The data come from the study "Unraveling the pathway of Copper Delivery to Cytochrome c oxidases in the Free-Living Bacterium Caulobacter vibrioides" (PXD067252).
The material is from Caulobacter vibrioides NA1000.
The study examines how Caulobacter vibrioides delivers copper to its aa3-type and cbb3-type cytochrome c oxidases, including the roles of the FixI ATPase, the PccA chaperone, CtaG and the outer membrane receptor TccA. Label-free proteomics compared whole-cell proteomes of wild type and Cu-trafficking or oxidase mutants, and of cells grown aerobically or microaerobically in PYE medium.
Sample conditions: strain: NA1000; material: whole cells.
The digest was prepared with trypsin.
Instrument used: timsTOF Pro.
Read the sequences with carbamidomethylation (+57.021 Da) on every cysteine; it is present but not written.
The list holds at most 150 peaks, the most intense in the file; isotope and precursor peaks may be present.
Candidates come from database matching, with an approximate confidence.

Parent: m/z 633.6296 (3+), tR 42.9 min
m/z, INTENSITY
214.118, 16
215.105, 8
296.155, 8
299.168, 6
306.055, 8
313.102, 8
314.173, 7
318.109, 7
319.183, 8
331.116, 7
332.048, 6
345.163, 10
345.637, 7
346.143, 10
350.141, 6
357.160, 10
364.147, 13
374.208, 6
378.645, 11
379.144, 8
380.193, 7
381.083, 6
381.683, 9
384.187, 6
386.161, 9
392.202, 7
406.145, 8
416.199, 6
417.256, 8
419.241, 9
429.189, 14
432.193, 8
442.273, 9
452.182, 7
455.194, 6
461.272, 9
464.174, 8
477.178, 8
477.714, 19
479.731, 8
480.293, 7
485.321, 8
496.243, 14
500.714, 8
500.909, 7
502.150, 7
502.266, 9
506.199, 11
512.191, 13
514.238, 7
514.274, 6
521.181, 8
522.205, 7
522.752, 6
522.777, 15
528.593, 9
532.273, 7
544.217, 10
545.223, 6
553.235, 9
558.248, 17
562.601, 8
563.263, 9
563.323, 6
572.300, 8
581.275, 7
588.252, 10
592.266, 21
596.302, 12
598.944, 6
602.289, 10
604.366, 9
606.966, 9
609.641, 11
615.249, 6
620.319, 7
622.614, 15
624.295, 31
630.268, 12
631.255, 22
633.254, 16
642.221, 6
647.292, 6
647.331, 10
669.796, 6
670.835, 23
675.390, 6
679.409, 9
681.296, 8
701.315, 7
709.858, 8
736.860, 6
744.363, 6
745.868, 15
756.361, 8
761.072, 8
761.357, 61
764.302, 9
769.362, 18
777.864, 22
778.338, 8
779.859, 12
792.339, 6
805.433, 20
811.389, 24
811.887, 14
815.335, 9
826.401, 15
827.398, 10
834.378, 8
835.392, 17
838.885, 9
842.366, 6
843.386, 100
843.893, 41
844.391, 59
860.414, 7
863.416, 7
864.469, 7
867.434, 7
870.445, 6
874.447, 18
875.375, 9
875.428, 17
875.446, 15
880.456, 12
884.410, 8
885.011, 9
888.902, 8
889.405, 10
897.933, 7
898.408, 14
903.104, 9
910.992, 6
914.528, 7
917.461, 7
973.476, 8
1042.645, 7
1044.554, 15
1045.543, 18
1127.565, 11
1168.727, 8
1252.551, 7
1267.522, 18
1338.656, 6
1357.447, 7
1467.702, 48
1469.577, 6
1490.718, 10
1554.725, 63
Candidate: NVMSEFM(ox)GLIHGAYDAK
Assignment confidence: confident, 99%
Modifications: oxidation on M7; Share of listed intensity explained: 38%; Bond coverage: 10 of 16; From protein: Homogentisate 1,2-dioxygenase (hmgA, B8H072); Location: 328-344; Organism: Caulobacter vibrioides; Measured neutral mass: 1897.867 Da
Fragment annotation:
843.386 → y15^2
1554.725 → y14
761.357 → y7
844.391 → y15^2 13C2
1467.702 → y13
843.893 → y15^2 13C
624.295 → y6
811.389 → y15-CH4SO^2
777.864 → y14^2
769.362 → y14-NH3^2
874.447 → y8
214.118 → b2
745.868 → y14-CH4SO^2
875.446 → y8 13C
522.777 → y10^2
1044.554 → y10
429.189 → internal-HGAY
496.243 → y4
811.887 → y15-CH4SO^2 13C
596.302 → y11^2
345.163 → b3
544.217 → b5-NH3
884.410 → y16-NH3^2
432.193 → b4
834.378 → y15-H2O^2
1338.656 → y12
514.274 → y10-NH3^2
545.223 → b5-NH3 13C